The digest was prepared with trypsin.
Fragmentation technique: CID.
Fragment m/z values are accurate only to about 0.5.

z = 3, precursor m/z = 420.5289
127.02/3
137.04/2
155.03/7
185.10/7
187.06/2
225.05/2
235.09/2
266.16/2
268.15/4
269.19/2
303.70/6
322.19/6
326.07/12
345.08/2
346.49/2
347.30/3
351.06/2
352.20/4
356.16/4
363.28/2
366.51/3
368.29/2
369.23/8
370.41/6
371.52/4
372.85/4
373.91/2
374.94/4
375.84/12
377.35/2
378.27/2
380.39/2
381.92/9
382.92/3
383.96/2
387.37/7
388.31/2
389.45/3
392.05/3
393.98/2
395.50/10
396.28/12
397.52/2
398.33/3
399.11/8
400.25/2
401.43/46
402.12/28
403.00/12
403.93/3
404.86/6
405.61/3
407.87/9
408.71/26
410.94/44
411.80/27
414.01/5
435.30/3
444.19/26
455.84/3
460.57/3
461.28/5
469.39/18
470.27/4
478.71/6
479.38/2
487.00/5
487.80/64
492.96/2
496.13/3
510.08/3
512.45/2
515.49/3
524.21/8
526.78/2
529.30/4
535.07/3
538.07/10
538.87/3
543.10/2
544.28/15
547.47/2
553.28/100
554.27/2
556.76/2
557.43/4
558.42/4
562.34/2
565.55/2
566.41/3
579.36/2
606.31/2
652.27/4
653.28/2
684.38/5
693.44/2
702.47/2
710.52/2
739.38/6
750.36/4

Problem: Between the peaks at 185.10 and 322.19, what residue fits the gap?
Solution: Observed 137.09, residue mass 137.06, matched to histidine (H).

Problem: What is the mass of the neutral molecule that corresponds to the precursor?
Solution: Result 1258.565 Da; calc: (m/z − 1.00728) × 3.

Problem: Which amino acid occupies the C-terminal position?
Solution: R, arginine.

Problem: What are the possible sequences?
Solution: GPMSHGSHFHR[Label:13C(6)15N(4)]
Chance of being right: 99%

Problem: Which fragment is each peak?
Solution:
- 155.03: b2+
- 185.10: y1+
- 322.19: y2+
- 375.84: y6++
- 396.28: b8++
- 401.43: y10+++
- 444.19: y7++
- 469.39: y3+
- 470.27: y3+ isotope
- 487.80: y8++
- 538.07: b10++
- 544.28: y9-H2O++
- 553.28: y9++
- 750.36: y6+

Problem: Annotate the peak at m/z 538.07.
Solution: That peak, m/z 538.07, is b10++: the first 10 residues (GPMSHGSHFH), charge 2+.

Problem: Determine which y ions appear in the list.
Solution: y1, y2, y3, y6, y7, y8, y9 and y10.

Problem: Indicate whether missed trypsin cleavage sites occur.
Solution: No missed sites.